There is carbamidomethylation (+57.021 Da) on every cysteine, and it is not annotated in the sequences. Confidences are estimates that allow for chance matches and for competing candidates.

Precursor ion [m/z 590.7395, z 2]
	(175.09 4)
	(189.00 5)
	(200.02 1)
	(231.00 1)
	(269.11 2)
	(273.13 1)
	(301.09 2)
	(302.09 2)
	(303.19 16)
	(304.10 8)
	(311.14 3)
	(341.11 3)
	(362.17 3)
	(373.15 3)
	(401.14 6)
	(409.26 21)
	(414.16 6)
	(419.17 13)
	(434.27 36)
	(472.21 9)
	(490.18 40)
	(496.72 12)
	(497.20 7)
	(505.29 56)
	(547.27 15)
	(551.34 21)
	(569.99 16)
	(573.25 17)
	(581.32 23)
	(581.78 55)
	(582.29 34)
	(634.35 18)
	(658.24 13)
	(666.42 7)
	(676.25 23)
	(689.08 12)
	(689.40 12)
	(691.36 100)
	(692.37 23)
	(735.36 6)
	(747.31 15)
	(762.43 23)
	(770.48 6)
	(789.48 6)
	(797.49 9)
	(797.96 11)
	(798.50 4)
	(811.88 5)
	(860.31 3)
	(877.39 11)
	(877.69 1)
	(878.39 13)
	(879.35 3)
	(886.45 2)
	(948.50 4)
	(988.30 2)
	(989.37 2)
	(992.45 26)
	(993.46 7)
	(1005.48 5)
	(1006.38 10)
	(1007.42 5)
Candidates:
- GMDDAGEAMQR, 0.99
Elemental formula: C44H73N15O19S2
Matched intensity: 69%
Backbone bonds with an ion: 9 of 10
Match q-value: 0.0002
Protein: Phage shock protein A (BAE27_15625, A0A1E7YIJ3)
Position in protein: 162-172
Neutral mass: 1179.464 Da
Explained peaks: 175.09: y1; 303.19: y2; 434.27: y3; 505.29: y4; 634.35: y5; 691.36: y6; 762.43: y7; 877.39: y8; 992.45: y9; 496.72: y9++; 189.00: b2; 304.10: b3; 419.17: b4; 490.18: b5; 547.27: b6; 676.25: b7; 747.31: b8; 878.39: b9; 1006.38: b10; 401.14: b4-H2O; 472.21: b5-H2O; 658.24: b7-H2O; 988.30: b10-H2O; 989.37: b10-NH3; 581.78: precursor-H2O++; 692.37: y6 isotope; 879.35: b9 isotope; 993.46: y9 isotope; 1007.42: b10 isotope

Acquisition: Sample from Acidithiobacillus caldus. Conditions of this sample: material: planktonic cells. The protein sample was treated with trypsin for digestion. Mass spectrometer used: LTQ Orbitrap Elite. Low-resolution MS/MS; allow 0.5 m/z on fragment masses.